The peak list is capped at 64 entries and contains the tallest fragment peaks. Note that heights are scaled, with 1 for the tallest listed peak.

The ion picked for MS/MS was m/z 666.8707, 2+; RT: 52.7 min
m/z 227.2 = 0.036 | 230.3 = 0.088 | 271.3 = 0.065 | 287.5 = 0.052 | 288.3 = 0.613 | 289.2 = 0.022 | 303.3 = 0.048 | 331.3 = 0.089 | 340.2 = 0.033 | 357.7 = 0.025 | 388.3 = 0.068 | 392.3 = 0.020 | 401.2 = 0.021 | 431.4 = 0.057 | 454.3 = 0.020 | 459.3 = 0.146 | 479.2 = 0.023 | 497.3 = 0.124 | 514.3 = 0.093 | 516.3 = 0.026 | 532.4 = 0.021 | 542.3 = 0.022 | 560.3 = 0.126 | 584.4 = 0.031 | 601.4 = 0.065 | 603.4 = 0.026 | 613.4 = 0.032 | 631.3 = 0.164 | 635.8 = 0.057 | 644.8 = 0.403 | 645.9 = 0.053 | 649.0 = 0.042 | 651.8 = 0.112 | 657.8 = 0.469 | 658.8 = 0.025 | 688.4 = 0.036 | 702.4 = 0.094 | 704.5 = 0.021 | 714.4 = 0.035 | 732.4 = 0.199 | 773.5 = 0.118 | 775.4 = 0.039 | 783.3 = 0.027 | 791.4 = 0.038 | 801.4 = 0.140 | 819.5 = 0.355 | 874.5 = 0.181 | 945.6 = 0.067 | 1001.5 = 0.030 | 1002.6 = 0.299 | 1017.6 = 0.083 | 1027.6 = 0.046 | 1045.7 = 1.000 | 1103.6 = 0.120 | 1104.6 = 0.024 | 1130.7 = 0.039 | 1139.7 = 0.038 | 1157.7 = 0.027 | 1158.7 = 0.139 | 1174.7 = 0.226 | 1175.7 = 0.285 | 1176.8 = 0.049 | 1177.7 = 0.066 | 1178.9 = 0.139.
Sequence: [TMT6plex]-TGATATSPELR
Estimated probability: 0.99
Mods: a TMT 6/10/11-plex tag on the N-terminus
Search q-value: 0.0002
Precursor neutral mass: 1331.727 Da
Residues the ladder does not order: P8-E9
Labelled peaks: 271.3 is y2-NH3, 288.3 is y2, 303.3 is a1, 331.3 is b1, 388.3 is b2, 431.4 is a3, 459.3 is b3, 497.3 is y4-NH3, 514.3 is y4, 532.4 is a4, 542.3 is b4-H2O, 560.3 is b4, 584.4 is y5-NH3, 601.4 is y5, 603.4 is a5, 613.4 is b5-H2O, 631.3 is b5, 657.8 is prec-H2O^2+, 702.4 is y6, 704.5 is a6, 714.4 is b6-H2O, 732.4 is b6, 773.5 is y7, 801.4 is b7-H2O, 819.5 is b7, 874.5 is y8, 945.6 is y9, 1002.6 is y10, 1017.6 is a9, 1027.6 is b9-H2O, 1045.7 is b9, 1130.7 is a10, 1158.7 is b10

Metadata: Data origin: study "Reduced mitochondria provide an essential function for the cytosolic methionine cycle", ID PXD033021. Sample source (organism): Paratrimastix pyriformis. Experimental condition: material: cells; tmt channels: differential centrifugation subcellular fractions (LOPIT). Digestion of the proteins employed trypsin. The instrument was Orbitrap Fusion, and the fragmentation method was CID. Fragments were measured at unit resolution, so match them within 0.5 m/z.